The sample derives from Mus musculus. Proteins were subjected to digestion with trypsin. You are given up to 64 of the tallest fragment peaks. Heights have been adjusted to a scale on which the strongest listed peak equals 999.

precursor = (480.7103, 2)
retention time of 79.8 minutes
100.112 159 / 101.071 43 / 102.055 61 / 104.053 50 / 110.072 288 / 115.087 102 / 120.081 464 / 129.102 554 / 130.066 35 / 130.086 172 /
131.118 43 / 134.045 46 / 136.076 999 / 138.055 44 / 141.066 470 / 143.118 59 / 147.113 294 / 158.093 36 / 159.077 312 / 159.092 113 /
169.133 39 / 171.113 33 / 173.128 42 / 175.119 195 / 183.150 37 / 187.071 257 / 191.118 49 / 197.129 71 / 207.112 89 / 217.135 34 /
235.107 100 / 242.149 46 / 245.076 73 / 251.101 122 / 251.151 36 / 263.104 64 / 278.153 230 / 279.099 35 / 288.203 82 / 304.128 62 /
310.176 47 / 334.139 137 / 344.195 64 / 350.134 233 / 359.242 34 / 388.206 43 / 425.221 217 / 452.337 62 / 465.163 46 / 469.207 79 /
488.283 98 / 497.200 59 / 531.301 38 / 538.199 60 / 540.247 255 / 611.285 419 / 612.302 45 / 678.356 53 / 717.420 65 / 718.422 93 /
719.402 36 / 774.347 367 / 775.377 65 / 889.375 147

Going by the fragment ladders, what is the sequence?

The precursor has m/z 480.7103 and charge 2+, which gives a neutral mass of 959.406 Da.

y ladder (C-terminus first), start = water + proton (19.018):
y1 147.113: +128.095 = K
y2 278.153: +131.040 = M
y3 425.221: +147.068 = F
y4 540.247: +115.026 = D
y5 611.285: +71.038 = A
y6 774.347: +163.062 = Y
y7 889.375: +115.028 = D
Last y -> MH+ (whole peptide): 71.04 = A

b ladder, read from the N-terminal end, beginning with a proton (1.007):
b ion 187.071: +186.064 = a gap that could be W, or A + D, or E + G
b ion 350.134: +163.063 = Y

Calculated mass 959.406 Da; matched peptide ADYADFMK.

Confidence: 99%
Assigned peaks:
* 104.053 = Imm-M
* 120.081 = Imm-F
* 129.102 = y1-18
* 130.086 = y1-17
* 136.076 = Imm-Y
* 147.113 = y1
* 159.077 = a2
* 187.071 = b2
* 207.112 = int(YA-28)
* 235.107 = int(YA)
* 251.101 = int(DY-28)
* 263.104 = int(DF)
* 278.153 = y2
* 279.099 = int(DY)
* 334.139 = int(ADF)
* 350.134 = b3
* 425.221 = y3
* 465.163 = int(DYAD)
* 497.200 = int(YADF)
* 540.247 = y4
* 611.285 = y5
* 774.347 = y6
* 889.375 = y7